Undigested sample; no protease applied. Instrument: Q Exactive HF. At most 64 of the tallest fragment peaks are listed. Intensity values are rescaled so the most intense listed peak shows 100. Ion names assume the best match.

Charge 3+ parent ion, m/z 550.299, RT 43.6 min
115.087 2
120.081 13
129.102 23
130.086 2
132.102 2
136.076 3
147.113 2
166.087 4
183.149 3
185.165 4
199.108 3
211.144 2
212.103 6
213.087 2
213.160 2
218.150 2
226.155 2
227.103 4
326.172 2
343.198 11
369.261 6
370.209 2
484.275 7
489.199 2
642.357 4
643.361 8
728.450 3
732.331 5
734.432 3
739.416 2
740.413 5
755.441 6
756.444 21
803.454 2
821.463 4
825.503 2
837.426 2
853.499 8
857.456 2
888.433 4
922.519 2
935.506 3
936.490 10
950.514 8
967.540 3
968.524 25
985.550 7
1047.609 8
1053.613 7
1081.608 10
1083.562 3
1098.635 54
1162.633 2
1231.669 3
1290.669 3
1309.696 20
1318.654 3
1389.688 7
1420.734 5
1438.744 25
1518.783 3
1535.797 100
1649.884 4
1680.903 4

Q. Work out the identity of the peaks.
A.
120.081  immonium F
129.102  y1-H2O
130.086  y1-NH3
147.113  y1
183.149  a2
211.144  b2
218.150  y2
489.199  internal-PEFD
1047.609  y9
1162.633  y10
1309.696  y11
1420.734  y12-H2O
1438.744  y12
1518.783  y13-NH3
1535.797  y13

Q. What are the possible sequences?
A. LPEFDGKRFQNVAK
Confidence: 0.99
Further peaks fit a co-eluting peptide: VLRPPGGGSNF (2+), giving y1 166.087, b2 213.160, b3 369.261, y8 732.331, b8 734.432, b9 821.463, y9 888.433, b10 935.506